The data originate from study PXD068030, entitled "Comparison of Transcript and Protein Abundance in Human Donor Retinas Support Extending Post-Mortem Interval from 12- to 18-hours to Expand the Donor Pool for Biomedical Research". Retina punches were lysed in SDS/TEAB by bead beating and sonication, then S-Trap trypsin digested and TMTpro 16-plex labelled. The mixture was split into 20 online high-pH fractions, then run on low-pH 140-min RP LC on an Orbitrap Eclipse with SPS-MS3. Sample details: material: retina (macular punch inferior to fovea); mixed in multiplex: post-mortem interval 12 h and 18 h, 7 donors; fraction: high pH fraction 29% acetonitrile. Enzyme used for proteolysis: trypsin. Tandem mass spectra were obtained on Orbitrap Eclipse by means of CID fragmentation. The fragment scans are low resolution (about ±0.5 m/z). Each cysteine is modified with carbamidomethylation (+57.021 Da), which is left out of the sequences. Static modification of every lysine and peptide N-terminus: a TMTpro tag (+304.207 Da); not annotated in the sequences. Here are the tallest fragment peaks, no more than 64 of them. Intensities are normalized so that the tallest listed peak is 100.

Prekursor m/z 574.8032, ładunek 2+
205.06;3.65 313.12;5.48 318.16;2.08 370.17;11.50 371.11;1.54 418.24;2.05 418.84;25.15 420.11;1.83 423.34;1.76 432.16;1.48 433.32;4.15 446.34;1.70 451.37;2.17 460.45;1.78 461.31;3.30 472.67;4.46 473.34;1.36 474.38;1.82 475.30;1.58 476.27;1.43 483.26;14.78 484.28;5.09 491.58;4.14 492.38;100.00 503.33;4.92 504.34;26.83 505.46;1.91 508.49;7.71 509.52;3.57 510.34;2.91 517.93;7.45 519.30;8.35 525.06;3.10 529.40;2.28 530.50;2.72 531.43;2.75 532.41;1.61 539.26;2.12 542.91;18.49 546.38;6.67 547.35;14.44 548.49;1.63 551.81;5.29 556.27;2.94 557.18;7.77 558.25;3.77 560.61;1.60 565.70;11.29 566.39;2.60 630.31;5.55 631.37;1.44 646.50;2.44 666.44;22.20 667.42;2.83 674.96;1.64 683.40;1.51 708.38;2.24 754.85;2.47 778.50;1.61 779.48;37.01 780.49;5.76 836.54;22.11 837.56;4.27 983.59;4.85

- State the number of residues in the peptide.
  7 residues long.

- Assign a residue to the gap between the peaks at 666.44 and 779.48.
  Observed 113.04, residue mass 113.08, matched to leucine or isoleucine (L/I).

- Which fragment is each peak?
  313.12 = y2, 370.17 = y3, 483.26 = y4, 630.31 = y5, 519.30 = b2, 666.44 = b3, 779.48 = b4, 836.54 = b5, 983.59 = b6, 565.70 = prec-18^2+, 371.11 = y3 iso1, 484.28 = y4 iso1, 631.37 = y5 iso1, 667.42 = b3 iso1, 780.49 = b4 iso1, 837.56 = b5 iso1

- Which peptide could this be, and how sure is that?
  DVFLGM(+15.99)F
P(correct): 0.99

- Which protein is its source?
  Albumin (ALB, P02768), residues 348 to 354.